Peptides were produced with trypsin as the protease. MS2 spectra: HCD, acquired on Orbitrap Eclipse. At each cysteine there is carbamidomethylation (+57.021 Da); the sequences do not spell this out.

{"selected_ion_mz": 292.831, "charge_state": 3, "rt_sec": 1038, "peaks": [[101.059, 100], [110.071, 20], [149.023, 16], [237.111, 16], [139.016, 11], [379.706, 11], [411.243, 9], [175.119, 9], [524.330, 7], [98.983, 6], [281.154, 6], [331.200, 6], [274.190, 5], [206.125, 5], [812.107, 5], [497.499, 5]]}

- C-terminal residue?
  R, that is, arginine.

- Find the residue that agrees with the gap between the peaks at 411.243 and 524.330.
  The distance between the peaks is 113.087, which fits the residue mass of leucine or isoleucine (L/I), 113.084.

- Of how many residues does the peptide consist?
  7 residues.

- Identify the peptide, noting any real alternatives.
  TNHIHVR
Assignment confidence: 0.99

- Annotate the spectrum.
  imm(H) at 110.071; y6-NH3 2+ at 379.706; y3 at 411.243; y1 at 175.119; y4 at 524.330; y5 2+ at 331.200; y2 at 274.190; y3 2+ at 206.125